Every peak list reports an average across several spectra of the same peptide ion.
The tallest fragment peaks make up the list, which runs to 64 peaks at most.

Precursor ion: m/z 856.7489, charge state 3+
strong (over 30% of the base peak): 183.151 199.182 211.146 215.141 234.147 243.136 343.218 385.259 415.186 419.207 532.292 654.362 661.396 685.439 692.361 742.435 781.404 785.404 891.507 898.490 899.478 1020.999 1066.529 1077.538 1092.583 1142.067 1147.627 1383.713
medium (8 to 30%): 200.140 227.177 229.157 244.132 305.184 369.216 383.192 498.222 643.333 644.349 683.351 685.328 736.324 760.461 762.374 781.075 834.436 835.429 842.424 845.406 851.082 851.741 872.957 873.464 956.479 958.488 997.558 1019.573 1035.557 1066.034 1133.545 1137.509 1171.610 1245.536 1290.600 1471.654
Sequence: (+43.01)-EIELEDKFENMGAQMVKEVASK
Certainty: very strong
Calculated mass: 2567.2247 Da
Backbone bonds with an ion: 12 of 21
Protein match: Chaperonin GroEL (groEL, P0A6F5)
Order taken from the database: E1-I2, D6-N10, G12-A13, K17-V19, S21-K22
Peak assignments:
* 234.147 = y2
* 305.184 = y3
* 415.186 = b3
* 661.396 = y6
* 760.461 = y7
* 851.082 = precursor-NH3+++
* 891.507 = y8
* 956.479 = y17++
* 1019.573 = y9
* 1020.999 = y18++
* 1077.538 = y19++
* 1133.545 = y20-NH3++
* 1142.067 = y20++
* 1147.627 = y11
* 1290.600 = b10

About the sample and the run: The sample material stems from Escherichia coli. The fragmentation method was HCD.